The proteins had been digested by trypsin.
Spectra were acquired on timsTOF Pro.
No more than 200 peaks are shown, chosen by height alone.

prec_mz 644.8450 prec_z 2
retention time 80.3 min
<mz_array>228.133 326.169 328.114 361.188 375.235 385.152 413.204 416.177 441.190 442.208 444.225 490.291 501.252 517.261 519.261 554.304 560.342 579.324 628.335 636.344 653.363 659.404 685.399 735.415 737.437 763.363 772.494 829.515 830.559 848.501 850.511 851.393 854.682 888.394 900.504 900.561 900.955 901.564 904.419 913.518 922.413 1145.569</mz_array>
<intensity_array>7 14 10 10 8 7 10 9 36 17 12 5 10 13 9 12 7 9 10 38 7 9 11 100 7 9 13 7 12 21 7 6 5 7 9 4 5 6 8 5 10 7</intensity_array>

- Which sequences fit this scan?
  * [-17.0265]-QTDLIVFNLSR, 0.99

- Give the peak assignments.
  735.42: y6, 636.34: y5, 848.50: y7, 328.11: b3, 361.19: internal VFN, 375.24: y3, 228.13: internal NL

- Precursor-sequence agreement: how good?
  m/z (calc) = 644.8484; error = -5.3 ppm.